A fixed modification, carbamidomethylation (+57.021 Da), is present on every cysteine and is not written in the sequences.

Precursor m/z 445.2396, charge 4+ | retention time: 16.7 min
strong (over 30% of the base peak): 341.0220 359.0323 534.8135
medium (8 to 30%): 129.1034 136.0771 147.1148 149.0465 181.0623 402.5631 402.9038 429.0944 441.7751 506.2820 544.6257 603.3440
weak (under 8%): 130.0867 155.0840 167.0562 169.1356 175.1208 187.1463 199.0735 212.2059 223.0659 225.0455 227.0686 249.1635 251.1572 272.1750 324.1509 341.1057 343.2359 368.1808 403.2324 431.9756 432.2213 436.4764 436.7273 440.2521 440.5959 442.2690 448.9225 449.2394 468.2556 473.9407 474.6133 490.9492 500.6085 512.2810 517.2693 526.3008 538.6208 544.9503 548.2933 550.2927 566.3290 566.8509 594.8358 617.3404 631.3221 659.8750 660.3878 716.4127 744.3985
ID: EDNTIHWTRPQKPR (confident, 99%)
Calculated monoisotopic mass: 1776.9020 Da; Error: +15.3 ppm; Explained intensity: 23%; Cleavages seen: 8 of 13; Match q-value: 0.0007; Species: Bos taurus; Precursor neutral mass: 1776.929 Da
Peaks accounted for: y1 = 175.1208; b2-H2O = 227.0686; y2 = 272.1750; b3-H2O = 341.1057; y9^3+ = 402.5631; y10^3+ = 440.2521; y7^2+ = 441.7751; y11^3+ = 473.9407; y8-NH3^2+ = 526.3008; y8^2+ = 534.8135; y13^3+ = 550.2927; y9-NH3^2+ = 594.8358; y9^2+ = 603.3440; y10^2+ = 659.8750

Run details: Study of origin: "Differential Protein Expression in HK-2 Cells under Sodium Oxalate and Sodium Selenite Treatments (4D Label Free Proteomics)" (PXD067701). organism=Homo sapiens. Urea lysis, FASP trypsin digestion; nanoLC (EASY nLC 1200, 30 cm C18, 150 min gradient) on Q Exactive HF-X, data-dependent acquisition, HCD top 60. Recorded for this sample: strain: HK-2; material: cells. enzyme=trypsin. Fragmentation was carried out by HCD.